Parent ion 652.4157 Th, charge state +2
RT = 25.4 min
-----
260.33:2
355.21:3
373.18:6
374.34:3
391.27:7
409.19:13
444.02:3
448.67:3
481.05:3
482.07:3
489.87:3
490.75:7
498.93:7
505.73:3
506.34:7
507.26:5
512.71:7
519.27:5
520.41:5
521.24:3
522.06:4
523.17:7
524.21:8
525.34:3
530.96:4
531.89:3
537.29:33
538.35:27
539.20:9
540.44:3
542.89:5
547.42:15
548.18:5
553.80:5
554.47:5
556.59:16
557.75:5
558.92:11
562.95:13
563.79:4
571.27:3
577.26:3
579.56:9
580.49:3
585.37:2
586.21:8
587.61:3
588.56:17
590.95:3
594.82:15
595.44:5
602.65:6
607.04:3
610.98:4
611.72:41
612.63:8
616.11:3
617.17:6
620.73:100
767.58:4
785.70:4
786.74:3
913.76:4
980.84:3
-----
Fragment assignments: 260.33 [y2], 785.70 [y6], 913.76 [y7], 594.82 [y9++], 391.27 [b3], 519.27 [b4], 579.56 [b9++], 373.18 [b3-H2O], 786.74 [y6 M+1]
Putative peptide: DM(ox)KKIRKKLK
Est. probability: 0.90
Chemical formula: C57H110N18O14S; Precursor error: -0.1 ppm; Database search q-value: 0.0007; Species: Schizosaccharomyces pombe; Neutral mass: 1302.817 Da

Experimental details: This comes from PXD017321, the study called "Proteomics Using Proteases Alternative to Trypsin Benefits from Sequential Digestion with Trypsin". This one is from Schizosaccharomyces pombe OY26. Recorded for this sample: strain: oy26; material: whole cell lysate; extract: in-gel digest with AspN. Protease: Asp-N. Note that the data were acquired on LTQ Orbitrap Elite with CID fragmentation. Fragment masses are of low resolution, good to about 0.5 m/z.